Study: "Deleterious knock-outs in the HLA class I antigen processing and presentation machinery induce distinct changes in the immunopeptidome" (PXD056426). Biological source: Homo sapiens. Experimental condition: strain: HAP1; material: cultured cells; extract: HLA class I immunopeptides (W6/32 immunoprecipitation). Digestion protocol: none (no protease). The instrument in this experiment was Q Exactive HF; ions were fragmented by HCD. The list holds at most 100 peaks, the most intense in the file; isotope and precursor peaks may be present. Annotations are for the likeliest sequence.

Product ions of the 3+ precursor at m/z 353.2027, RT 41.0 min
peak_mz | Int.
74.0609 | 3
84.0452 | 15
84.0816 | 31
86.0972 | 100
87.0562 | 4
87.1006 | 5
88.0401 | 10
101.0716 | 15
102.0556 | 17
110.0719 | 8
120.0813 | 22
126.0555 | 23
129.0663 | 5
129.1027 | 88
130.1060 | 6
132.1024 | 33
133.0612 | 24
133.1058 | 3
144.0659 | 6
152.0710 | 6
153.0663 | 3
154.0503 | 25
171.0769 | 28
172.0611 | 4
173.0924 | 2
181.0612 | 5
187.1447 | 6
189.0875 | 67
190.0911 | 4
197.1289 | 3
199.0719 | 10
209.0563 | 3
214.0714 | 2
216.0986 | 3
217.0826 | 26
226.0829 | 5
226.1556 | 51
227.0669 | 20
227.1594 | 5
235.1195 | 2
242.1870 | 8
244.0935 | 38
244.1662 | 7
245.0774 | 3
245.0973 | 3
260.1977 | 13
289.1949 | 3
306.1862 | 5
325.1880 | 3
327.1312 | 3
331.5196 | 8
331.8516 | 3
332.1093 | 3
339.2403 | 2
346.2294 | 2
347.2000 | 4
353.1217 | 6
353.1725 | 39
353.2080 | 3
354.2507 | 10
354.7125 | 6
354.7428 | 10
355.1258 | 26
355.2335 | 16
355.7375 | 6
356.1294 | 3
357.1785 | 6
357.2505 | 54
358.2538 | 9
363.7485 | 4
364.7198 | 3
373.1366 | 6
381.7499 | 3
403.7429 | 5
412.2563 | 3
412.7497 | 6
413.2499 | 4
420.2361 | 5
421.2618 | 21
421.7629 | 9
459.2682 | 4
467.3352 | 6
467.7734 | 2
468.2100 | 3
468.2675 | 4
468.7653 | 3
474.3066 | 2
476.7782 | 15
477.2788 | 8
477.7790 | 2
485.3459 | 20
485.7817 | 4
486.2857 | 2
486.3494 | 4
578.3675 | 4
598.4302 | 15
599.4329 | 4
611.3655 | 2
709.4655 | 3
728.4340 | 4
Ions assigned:
ion	m/z
immonium E-H2O	84.0452
immonium K-NH3	84.0816
immonium L/I	86.0972
immonium L/I iso1	87.1006
immonium D	88.0401
immonium Q	101.0716
immonium E	102.0556
y(1)	132.1024
y(1) iso1	133.1058
a(2)	189.0875
a(2) iso1	190.0911
b(2)-H2O	199.0719
b(2)	217.0826
y(2)-H2O	242.1870
y(2)	260.1977
b(3)	332.1093
y(3)-H2O	339.2403
parent-H2O+++	347.2000
internal-KPK	354.2507
internal-EDQ-H2O	355.1258
y(6)-NH3++	355.2335
y(6)-NH3++ iso1	355.7375
internal-EDQ-H2O iso1	356.1294
internal-DQL	357.1785
y(3)	357.2505
y(3) iso1	358.2538
y(6)++	363.7485
internal-EDQ	373.1366
y(7)-H2O++	412.2563
y(7)-NH3++	412.7497
y(7)-NH3++ iso1	413.2499
y(7)++	421.2618
y(7)++ iso1	421.7629
y(4)-H2O	467.3352
y(8)-H2O++	476.7782
y(8)-H2O++ iso1	477.2788
y(8)-H2O++ iso2	477.7790
y(4)	485.3459
y(8)++	485.7817
y(8)++ iso1	486.2857
y(4) iso1	486.3494
y(5)	598.4302
y(5) iso1	599.4329
y(6)-NH3	709.4655
Assignment: SEDQLKPKL (confident)
Matched intensity: 54% | Cleavages seen: 8 of 8 | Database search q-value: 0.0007 | From protein: E3 ubiquitin-protein ligase HERC2 (HERC2, O95714) | Taxon: Homo sapiens | Measured neutral mass: 1056.586 Da | Residues whose order the peaks leave open: none